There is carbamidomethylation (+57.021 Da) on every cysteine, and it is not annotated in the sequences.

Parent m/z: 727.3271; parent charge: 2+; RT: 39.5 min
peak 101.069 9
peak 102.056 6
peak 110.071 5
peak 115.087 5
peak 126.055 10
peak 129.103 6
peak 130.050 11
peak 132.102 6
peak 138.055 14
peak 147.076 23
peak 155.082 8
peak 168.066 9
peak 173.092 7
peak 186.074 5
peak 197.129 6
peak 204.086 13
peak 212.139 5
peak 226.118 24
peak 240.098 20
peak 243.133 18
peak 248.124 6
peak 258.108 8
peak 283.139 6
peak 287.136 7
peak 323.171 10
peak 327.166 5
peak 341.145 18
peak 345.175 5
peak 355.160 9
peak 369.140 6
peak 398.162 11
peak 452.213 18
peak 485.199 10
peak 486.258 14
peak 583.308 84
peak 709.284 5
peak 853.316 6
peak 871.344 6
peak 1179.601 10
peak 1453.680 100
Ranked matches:
1. EQESGPQDPPQEL	good
Elemental formula: C60H92N16O26 | Precursor error: +1.9 ppm | Share of listed intensity explained: 41% | Backbone bonds with an ion: 4 of 12 | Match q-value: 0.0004 | Protein: Interferon alpha-inducible protein 27-like protein 2B (Ifi27l2b, Q8VC49) | Protein positions: 99-111 | Organism: Mus musculus | Residues whose order the peaks leave open: E1-Q2, E3-D8, P10-E12
Labelled peaks: 583.308 = y5, 240.098 = b2-18, 452.213 = int PPQE, 341.145 = int PQD, 243.133 = y2-18, 486.258 = y4, 323.171 = int PPQ, 355.160 = int PQE, 258.108 = b2, 871.344 = b8, 132.102 = y1, 283.139 = int GPQ, 369.140 = b3-18, 102.056 = a1

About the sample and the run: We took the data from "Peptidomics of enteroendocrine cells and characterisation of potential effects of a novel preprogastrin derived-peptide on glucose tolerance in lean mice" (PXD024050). Sample source (organism): Mus musculus. Note that the peptides were measured with no protease digestion. Spectrometer: Q Exactive.